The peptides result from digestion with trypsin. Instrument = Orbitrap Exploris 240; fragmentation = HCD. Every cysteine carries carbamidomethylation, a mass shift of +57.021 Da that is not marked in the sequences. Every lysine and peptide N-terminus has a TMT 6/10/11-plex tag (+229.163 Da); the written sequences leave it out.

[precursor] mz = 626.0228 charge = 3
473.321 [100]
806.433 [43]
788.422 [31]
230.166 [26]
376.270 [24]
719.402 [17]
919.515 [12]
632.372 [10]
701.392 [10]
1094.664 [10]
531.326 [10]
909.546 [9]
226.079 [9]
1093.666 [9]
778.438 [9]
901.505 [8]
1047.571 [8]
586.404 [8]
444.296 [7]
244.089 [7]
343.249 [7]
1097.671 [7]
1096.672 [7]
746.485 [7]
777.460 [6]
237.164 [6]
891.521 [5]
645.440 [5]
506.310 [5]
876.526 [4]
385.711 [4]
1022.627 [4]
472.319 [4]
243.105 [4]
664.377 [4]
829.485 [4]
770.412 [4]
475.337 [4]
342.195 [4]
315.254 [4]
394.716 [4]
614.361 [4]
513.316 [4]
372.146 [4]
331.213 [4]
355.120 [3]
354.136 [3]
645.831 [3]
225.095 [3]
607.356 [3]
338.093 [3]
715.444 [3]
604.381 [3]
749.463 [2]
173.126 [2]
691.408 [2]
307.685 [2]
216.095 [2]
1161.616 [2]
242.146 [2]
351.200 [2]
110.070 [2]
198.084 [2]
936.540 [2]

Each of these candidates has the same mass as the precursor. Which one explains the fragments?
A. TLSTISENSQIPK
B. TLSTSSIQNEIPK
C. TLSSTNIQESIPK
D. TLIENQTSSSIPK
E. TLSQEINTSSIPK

TLSTSSIQNEIPK (B). For the b and y ions, the match counts are 8 for A, 15 for B, 8 for C, 6 for D and 9 for E.

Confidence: near certain
Interpreted peaks: 216.095 is int. NE-CO | 226.079 is int. NE-H2O | 230.166 is tag ion | 237.164 is y2^2+ | 242.146 is int. IQ | 243.105 is int. QN | 244.089 is int. NE | 331.213 is b1 | 354.136 is int. QNE-H2O | 372.146 is int. QNE | 376.270 is y1 | 444.296 is b2 | 473.321 is y2 | 513.316 is b3-H2O | 531.326 is b3 | 586.404 is y3 | 604.381 is a4 | 614.361 is b4-H2O | 632.372 is b4 | 691.408 is a5 | 701.392 is b5-H2O | 715.444 is y4 | 719.402 is b5 | 778.438 is a6 | 788.422 is b6-H2O | 806.433 is b6 | 829.485 is y5 | 891.521 is a7 | 901.505 is b7-H2O | 919.515 is b7 | 1047.571 is b8 | 1161.616 is b9
Probable co-eluting peptide: LYTGLVK (2+), giving 475.337 is y2 | 506.310 is b2 | 607.356 is b3 | 645.440 is y4 | 664.377 is b4 | 746.485 is y5 | 777.460 is b5 | 876.526 is b6 | 909.546 is y6